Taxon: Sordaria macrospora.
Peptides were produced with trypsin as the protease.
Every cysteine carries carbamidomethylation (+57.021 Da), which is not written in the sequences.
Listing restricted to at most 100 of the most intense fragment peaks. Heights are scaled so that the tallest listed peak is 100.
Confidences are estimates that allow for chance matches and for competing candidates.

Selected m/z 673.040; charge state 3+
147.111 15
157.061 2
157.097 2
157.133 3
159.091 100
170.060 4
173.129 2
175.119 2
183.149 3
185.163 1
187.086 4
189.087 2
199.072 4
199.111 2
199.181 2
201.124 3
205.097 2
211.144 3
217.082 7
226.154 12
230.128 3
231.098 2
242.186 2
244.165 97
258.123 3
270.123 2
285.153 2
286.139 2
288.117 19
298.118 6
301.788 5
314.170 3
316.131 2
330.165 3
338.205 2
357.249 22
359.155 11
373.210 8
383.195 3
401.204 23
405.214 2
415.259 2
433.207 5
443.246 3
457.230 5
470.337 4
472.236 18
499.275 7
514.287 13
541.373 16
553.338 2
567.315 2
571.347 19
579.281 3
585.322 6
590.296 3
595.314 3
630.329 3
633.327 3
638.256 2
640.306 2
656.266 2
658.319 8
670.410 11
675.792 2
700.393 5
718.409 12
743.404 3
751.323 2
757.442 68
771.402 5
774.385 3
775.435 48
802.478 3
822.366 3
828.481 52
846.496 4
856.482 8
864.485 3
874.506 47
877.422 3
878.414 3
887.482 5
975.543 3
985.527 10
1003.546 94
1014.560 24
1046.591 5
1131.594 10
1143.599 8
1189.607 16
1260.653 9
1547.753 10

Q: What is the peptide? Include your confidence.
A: KLTEVFGVEWASEAIIPK 99%

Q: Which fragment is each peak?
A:
y_1: 147.111
internal-GV: 157.097
W immonium: 159.091
internal-IP-CO: 183.149
internal-SE-CO: 189.087
internal-SE-H2O: 199.072
internal-FG: 205.097
internal-IP: 211.144
internal-SE: 217.082
y_2-H2O: 226.154
internal-WA-CO: 230.128
internal-TE: 231.098
b_2: 242.186
y_2: 244.165
internal-WA: 258.123
internal-GVE: 286.139
internal-ASE: 288.117
internal-EW-H2O: 298.118
internal-EAI: 314.170
internal-EW: 316.131
internal-TEV: 330.165
y_3: 357.249
internal-ASEA: 359.155
internal-SEAI: 401.204
internal-EVFG: 433.207
internal-LTEV: 443.246
y_4: 470.337
y_9-NH3^2: 499.275
y_5: 541.373
b_5-H2O: 553.338
b_5: 571.347
b_10^2: 595.314
y_6: 670.410
b_6-H2O: 700.393
b_6: 718.409
y_7: 757.442
b_14^2: 774.385
b_7: 775.435
y_8: 828.481
b_8-H2O: 856.482
b_8: 874.506
b_16^2: 887.482
a_9: 975.543
b_9-H2O: 985.527
b_9: 1003.546
y_9: 1014.560
y_10: 1143.599
b_10: 1189.607
b_11: 1260.653
b_14: 1547.753

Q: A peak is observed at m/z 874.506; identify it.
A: Peak m/z 874.506 -> b_8: the first 8 residues (KLTEVFGV), charge 1+.

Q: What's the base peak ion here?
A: The ion at m/z 159.091 is W immonium, corresponding to the immonium ion of tryptophan.